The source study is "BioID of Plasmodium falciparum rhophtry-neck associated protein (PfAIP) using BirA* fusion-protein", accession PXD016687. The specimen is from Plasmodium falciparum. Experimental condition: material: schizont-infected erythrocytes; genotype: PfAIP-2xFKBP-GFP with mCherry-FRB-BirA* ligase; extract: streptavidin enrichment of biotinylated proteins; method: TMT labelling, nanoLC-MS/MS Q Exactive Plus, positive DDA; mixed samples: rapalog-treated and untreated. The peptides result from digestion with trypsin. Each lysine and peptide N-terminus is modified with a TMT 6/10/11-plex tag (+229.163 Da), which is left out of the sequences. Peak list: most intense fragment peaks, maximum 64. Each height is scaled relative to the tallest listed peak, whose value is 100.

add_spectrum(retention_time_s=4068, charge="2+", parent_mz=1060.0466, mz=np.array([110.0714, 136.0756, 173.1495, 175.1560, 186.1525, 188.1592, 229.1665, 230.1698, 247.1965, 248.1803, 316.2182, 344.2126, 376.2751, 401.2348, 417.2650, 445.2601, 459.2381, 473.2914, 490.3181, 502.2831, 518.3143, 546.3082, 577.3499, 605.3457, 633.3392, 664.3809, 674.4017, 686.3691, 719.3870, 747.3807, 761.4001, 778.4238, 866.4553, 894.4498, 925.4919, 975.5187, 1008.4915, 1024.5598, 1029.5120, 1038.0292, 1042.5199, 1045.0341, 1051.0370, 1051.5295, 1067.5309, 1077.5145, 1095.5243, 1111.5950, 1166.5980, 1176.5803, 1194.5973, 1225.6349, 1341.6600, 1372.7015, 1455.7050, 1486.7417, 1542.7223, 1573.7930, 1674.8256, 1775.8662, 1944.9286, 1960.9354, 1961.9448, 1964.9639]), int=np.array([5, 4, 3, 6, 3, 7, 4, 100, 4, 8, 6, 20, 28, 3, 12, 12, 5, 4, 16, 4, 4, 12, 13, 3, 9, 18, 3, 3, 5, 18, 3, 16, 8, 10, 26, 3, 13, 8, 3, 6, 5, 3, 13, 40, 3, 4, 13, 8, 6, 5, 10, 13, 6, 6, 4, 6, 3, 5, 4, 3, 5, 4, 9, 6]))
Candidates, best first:
  NTTSNFNSVFNSSNK, high
Modifications: only the fixed ones | Molecular formula: C85[13C]8H145N23[15N]2O31 | Monoisotopic mass: 2118.0747 Da | Matched intensity: 82% | Cleavages seen: 14 of 14 | Taxon: Plasmodium falciparum | Order taken from the database: none
Fragment annotation: 376.28: y1, 490.32: y2, 577.35: y3, 664.38: y4, 778.42: y5, 925.49: y6, 1024.56: y7, 1111.60: y8, 1225.63: y9, 1372.70: y10, 1486.74: y11, 1674.83: y13, 1775.87: y14, 344.21: b1, 445.26: b2, 546.31: b3, 633.34: b4, 747.38: b5, 894.45: b6, 1008.49: b7, 1095.52: b8, 1194.60: b9, 1341.66: b10, 1455.71: b11, 1542.72: b12, 473.29: y2-NH3, 761.40: y5-NH3, 1077.51: b8-H2O, 1176.58: b9-H2O, 316.22: a1, 417.27: a2, 518.31: a3, 605.35: a4, 719.39: a5, 866.46: a6, 1067.53: a8, 1166.60: a9, 1051.04: precursor-H2O++, 1051.53: precursor-NH3++, 230.17: cleaved tag